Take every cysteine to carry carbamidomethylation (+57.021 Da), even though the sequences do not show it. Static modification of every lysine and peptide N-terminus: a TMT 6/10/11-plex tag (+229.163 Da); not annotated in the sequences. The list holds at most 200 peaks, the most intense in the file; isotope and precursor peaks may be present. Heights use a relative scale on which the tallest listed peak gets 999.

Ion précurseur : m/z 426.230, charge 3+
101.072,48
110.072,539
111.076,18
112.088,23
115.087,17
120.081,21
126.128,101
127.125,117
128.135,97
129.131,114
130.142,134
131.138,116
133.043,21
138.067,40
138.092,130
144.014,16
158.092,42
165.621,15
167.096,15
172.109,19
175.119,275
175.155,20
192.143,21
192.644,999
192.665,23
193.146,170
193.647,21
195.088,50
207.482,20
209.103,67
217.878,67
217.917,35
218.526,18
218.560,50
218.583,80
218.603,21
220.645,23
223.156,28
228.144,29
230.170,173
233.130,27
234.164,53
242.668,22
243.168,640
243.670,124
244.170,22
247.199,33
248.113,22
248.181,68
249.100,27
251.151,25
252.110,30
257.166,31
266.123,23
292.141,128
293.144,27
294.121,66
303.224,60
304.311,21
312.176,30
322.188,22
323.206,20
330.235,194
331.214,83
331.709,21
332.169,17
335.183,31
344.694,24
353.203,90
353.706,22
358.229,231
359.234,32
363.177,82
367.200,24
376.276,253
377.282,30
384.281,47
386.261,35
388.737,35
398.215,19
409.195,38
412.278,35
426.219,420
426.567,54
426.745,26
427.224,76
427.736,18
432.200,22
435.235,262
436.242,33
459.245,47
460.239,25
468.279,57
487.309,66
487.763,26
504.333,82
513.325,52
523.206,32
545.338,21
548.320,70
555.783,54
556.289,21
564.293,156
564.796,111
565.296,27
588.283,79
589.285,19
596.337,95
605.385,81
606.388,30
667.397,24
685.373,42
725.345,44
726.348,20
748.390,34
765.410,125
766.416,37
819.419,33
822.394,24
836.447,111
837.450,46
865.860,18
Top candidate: QPPHEHFR
Reliability: firm, 99%
Modified residues: only the fixed ones
Chemical formula: C55[13C]4H86N17[15N]O14
Share of listed intensity explained: 28%
Bonds covered: 7 of 7
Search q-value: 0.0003
Residues whose order the peaks leave open: none
Peak annotations: 101.072 [imm Q], 110.072 [imm H], 111.076 [imm H isotope], 112.088 [imm R-NH3], 120.081 [imm F], 126.128 [reporter ion], 127.125 [reporter ion], 128.135 [reporter ion], 129.131 [reporter ion], 130.142 [reporter ion], 131.138 [reporter ion], 158.092 [y1-NH3], 175.119 [y1], 230.170 [tag ion], 322.188 [y2], 330.235 [a1], 332.169 [int PPH], 358.229 [b1], 359.234 [b1 isotope], 363.177 [y5++], 459.245 [y3], 460.239 [y7++], 588.283 [y4], 589.285 [y4 isotope], 725.345 [y5], 726.348 [y5 isotope], 822.394 [y6]

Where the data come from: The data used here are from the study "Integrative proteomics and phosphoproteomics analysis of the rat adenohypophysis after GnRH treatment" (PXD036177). Source organism: Rattus norvegicus. The protein sample was treated with trypsin for digestion. Fragment spectra were generated by HCD and measured on Q Exactive HF.